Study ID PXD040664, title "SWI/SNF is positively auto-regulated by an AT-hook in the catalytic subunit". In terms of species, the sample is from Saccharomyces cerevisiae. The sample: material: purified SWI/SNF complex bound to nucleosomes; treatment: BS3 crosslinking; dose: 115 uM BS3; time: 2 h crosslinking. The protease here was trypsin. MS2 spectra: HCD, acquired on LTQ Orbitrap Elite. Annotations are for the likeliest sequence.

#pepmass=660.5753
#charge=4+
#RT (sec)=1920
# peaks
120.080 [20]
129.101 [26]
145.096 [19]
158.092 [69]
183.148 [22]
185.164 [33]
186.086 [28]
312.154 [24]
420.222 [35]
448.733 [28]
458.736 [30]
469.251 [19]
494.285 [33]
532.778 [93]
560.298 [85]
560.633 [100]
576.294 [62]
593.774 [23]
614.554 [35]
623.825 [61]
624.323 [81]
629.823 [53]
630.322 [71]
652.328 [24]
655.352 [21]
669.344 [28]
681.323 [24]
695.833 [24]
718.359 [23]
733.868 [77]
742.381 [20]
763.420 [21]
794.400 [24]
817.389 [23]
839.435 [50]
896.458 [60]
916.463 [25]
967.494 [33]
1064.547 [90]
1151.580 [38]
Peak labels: 469.251: y4; 655.352: y6; 742.381: y7; 839.435: y8; 420.222: y8^2+; 896.458: y9; 448.733: y9^2+; 967.494: y10; 1064.547: y11; 532.778: y11^2+; 1151.580: y12; 576.294: y12^2+; 669.344: y14^2+; 186.086: b2; 129.101: y1-18; 158.092: a2; 120.080: imm(F)
Candidate sequences:
* NAPLDSKDENFASVSPAGPSSVHNAK (confidence 0.90)
PTMs: none
Theoretical neutral mass: 2638.2623 Da
Share of listed intensity explained: 43%
Cleavages seen: 10 of 25
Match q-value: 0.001
Protein: Transcription regulatory protein SNF2 (SNF2, P22082)
Precursor neutral mass: 2638.272 Da